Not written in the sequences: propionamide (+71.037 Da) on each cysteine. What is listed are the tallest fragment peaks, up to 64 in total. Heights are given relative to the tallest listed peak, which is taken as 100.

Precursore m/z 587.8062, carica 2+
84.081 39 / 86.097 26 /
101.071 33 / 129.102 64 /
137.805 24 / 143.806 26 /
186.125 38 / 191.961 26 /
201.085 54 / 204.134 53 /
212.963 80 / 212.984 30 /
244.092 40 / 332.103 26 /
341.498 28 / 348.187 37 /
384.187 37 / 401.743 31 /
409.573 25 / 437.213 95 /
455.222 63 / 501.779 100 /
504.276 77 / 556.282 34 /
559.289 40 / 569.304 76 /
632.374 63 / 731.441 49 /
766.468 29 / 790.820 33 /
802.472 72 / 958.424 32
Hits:
1. GDAEAVKGVGSGK [confident, 99%]
Modified residues: none | Mass error: -1.0 ppm | Share of listed intensity explained: 48% | Protein's organism: Bos taurus
Matched peaks:
84.081,Imm-K-NH3
129.102,y1-H2O
186.125,y2-H2O
204.134,y2
244.092,b3
348.187,y4
401.743,y9²⁺
501.779,y11²⁺
504.276,y6
559.289,y12²⁺
632.374,y7
731.441,y8
802.472,y9

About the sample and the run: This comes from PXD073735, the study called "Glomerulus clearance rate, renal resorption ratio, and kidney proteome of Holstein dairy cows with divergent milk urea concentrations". The material is from Bos taurus. Recorded for this sample: strain: German Holstein; material: kidney cortex and medulla; medium: total mixed ration, 15% crude protein. enzyme=trypsin. The peptides were measured on Q Exactive HF.